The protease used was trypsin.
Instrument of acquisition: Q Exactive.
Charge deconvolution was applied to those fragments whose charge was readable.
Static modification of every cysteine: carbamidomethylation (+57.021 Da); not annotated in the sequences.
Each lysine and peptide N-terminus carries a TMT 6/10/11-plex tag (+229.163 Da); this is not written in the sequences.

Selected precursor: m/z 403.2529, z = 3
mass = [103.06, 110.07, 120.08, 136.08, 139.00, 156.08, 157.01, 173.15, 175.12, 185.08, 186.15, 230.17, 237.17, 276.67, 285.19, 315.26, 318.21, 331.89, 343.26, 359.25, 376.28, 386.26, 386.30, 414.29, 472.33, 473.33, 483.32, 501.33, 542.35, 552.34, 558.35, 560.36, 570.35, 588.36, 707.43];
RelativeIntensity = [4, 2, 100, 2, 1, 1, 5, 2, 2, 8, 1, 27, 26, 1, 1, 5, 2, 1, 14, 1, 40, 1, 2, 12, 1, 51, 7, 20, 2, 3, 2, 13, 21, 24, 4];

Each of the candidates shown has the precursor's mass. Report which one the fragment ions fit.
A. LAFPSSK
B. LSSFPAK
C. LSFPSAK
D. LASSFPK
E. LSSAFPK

Choose D, LASSFPK. Matched b and y fragment ions: 3 for A, 2 for B, 2 for C, 8 for D and 5 for E.

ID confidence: 99%
Explained peaks: 376.28 = y1; 473.33 = y2; 237.17 = y2²⁺; 707.43 = y4; 343.26 = b1; 414.29 = b2; 501.33 = b3; 588.36 = b4; 359.25 = y1-NH3; 483.32 = b3-H2O; 570.35 = b4-H2O; 315.26 = a1; 386.30 = a2; 560.36 = a4; 120.08 = imm. F; 230.17 = intact tag